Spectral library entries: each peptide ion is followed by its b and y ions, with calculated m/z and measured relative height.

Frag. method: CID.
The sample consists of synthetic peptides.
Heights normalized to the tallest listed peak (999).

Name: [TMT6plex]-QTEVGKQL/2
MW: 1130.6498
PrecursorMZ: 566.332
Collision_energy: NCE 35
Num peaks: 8
337.198 83 y6++
387.721 500 y7++
436.756 999 b6++
445.277 55 y4
588.319 55 b3
673.388 55 y6
872.504 166 b6
1000.562 111 b7

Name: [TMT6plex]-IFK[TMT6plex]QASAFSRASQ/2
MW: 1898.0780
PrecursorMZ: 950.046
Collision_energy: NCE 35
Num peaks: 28
343.254 80 b1
461.247 20 y4
462.730 20 y9++
490.323 40 b2
548.279 50 y5
567.358 60 b6++
602.876 100 b7++
676.411 150 b8++
695.347 100 y6
705.389 130 y11++
719.927 90 b9++
766.384 80 y7
778.923 300 y12++
797.977 460 b10++
833.496 140 b11++
847.581 230 b3
853.416 210 y8
877.012 999 b12++
924.453 270 y9
975.639 180 b4
1046.676 150 b5
1052.512 180 y10
1133.708 100 b6
1204.745 120 b7
1351.814 110 b8
1409.770 110 y11
1438.846 40 b9
1556.838 220 y12

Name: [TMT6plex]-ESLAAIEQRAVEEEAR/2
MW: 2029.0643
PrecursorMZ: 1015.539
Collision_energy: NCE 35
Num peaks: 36
359.213 118 b1
375.199 118 y3
446.245 59 b2
504.241 235 y4
544.278 59 y9++
559.329 176 b3
614.348 118 b9++
630.366 353 b4
633.284 118 y5
649.867 59 b10++
699.401 118 b11++
700.860 59 y12++
701.403 176 b5
732.352 118 y6
763.922 118 b12++
792.921 59 y14++
803.389 353 y7
814.487 235 b6
828.444 294 b13++
836.437 999 y15++
892.965 235 b14++
928.484 235 b15++
943.530 823 b7
959.490 176 y8
1071.588 118 b8
1087.549 294 y9
1216.592 118 y10
1227.689 176 b9
1298.727 118 b10
1329.676 59 y11
1397.795 118 b11
1400.713 59 y12
1526.838 470 b12
1655.880 353 b13
1784.923 588 b14
1855.960 235 b15

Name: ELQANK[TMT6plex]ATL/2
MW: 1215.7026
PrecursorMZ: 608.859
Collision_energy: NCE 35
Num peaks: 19
233.150 70 y2
304.187 40 y3
331.226 40 y4++
371.193 40 b3
388.247 50 y5++
423.766 60 y6++
442.230 130 b4
457.269 200 b6++
487.795 240 y7++
492.787 300 b7++
543.311 999 b8++
544.337 100 y8++
556.273 110 b5
661.445 100 y4
775.488 110 y5
846.525 140 y6
913.530 50 b6
974.583 10 y7
984.568 90 b7

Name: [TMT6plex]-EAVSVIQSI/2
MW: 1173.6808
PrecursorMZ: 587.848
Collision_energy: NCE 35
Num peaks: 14
219.134 174 y2
347.193 232 y3
359.213 43 b1
430.250 58 b2
460.277 188 y4
529.318 159 b3
559.345 999 y5
616.350 43 b4
646.377 87 y6
715.419 507 b5
745.445 29 y7
816.483 14 y8
828.503 594 b6
956.561 492 b7

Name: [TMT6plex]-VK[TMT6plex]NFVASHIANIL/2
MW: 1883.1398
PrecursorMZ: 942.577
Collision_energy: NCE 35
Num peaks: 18
559.360 30 b6++
602.876 70 b7++
671.406 270 b8++
680.409 20 y6
686.497 20 b2
727.948 340 b9++
763.466 260 b10++
767.441 20 y7
778.462 10 y12++
800.539 20 b3
820.488 879 b11++
838.478 20 y8
877.030 999 b12++
947.608 20 b4
1046.676 70 b5
1117.713 70 b6
1204.745 70 b7
1341.804 30 b8

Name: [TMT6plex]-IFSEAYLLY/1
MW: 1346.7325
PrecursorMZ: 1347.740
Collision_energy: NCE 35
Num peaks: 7
490.323 67 b2
577.355 100 b3
706.397 333 b4
777.434 566 b5
940.498 866 b6
1053.582 999 b7
1166.666 566 b8

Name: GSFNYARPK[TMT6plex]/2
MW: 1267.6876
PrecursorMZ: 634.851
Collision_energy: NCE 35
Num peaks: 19
292.129 30 b3
350.737 30 y4++
376.276 200 y1
398.690 10 b7++
406.172 30 b4
432.269 130 y5++
447.217 20 b8++
473.328 999 y2
489.290 110 y6++
562.824 220 y7++
569.235 120 b5
606.340 100 y8++
629.430 20 y3
640.273 20 b6
700.467 120 y4
796.374 250 b7
863.530 90 y5
893.426 40 b8
977.573 70 y6

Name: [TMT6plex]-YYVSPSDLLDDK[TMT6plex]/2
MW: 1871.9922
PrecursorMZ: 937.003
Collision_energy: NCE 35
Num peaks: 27
376.276 999 y1
393.234 280 b1
474.266 50 y6++
491.303 569 y2
517.782 20 y7++
556.297 639 b2
606.330 140 y3
609.824 30 y9++
655.365 619 b3
659.359 110 y10++
719.414 250 y4
740.890 70 y11++
742.397 639 b4
832.498 779 y5
839.450 240 b5
926.482 50 b6
947.525 80 y6
1034.557 140 y7
1041.509 659 b7
1131.609 629 y8
1154.593 120 b8
1218.641 689 y9
1267.677 120 b9
1317.710 290 y10
1382.704 539 b10
1480.773 280 y11
1497.731 699 b11

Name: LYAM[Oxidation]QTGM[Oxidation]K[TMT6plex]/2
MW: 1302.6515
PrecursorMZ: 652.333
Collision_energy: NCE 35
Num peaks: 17
277.155 81 b2
348.192 81 b3
376.276 459 y1
405.223 81 y5++
478.741 405 y6++
495.227 135 b4
514.259 999 y7++
523.311 189 y2
580.333 675 y3
595.791 108 y8++
623.286 459 b5
681.380 432 y4
724.333 81 b6
781.355 27 b7
809.439 270 y5
956.474 27 y6
1027.511 54 y7

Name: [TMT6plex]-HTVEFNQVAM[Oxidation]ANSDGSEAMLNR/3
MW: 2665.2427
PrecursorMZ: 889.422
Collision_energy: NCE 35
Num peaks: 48
289.162 182 y2
348.698 61 b4++
367.229 61 b1
402.246 605 y3
422.232 61 b5++
468.277 91 b2
479.253 91 b6++
533.286 636 y4
540.243 91 y10++
567.345 182 b3
597.264 61 y11++
604.324 575 y5
628.335 757 b9++
632.783 182 y12++
696.388 151 b4
706.301 212 y13++
733.366 515 y6
737.372 121 b11++
741.819 363 y14++
791.353 121 y15++
794.393 91 b12++
820.398 424 y7
837.909 575 b13++
843.456 363 b5
855.383 242 y16++
877.420 212 y8
912.404 151 y17++
923.933 454 b15++
957.499 242 b6
967.449 242 b16++
985.938 151 y18++
992.447 545 y9
1031.970 484 b17++
1067.489 726 b18++
1079.479 605 y10
1085.558 303 b7
1099.994 121 y20++
1133.009 999 b19++
1150.518 91 y21++
1184.626 575 b8
1193.521 666 y11
1255.663 908 b9
1264.559 424 y12
1402.699 151 b10
1411.594 242 y13
1473.736 61 b11
1482.631 454 y14
1581.700 61 y15

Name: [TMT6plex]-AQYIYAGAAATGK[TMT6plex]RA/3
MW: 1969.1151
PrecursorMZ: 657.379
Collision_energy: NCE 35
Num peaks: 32
301.207 60 b1
302.211 10 y3++
330.721 20 y4++
381.245 20 y5++
416.764 30 y6++
429.266 100 b2
452.282 30 y7++
487.801 40 y8++
516.312 60 y9++
551.830 80 y10++
592.329 180 b3
603.414 60 y3
633.362 999 y11++
660.435 20 y4
689.904 80 y12++
705.413 270 b4
761.483 50 y5
771.435 130 y13++
832.520 70 y6
835.465 300 y14++
862.990 50 b13++
868.477 120 b5
903.557 80 y7
939.514 50 b6
974.594 20 y8
996.535 80 b7
1031.616 100 y9
1067.572 40 b8
1102.653 70 y10
1138.609 20 b9
1265.716 60 y11
1378.800 20 y12

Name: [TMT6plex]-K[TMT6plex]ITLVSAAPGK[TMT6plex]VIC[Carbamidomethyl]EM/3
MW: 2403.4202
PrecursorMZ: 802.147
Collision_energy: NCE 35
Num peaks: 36
294.218 10 b1++
350.760 30 b2++
401.284 130 b3++
439.132 50 y3
457.826 210 b4++
507.360 390 b5++
550.876 350 b6++
581.812 300 y8++
586.394 759 b7++
587.428 90 b1
617.330 90 y9++
621.913 999 b8++
651.284 20 y5
652.849 10 y10++
670.439 70 b9++
696.365 30 y11++
698.950 30 b10++
700.512 80 b2
745.899 40 y12++
877.579 80 b11++
914.644 50 b4
927.113 190 b12++
983.655 220 b13++
1008.542 30 y6
1013.712 120 b5
1063.671 40 b14++
1065.563 70 y7
1100.744 30 b6
1128.192 20 b15++
1162.616 859 y8
1171.781 70 b7
1233.653 120 y9
1242.819 210 b8
1304.690 40 y10
1391.722 60 y11
1490.791 10 y12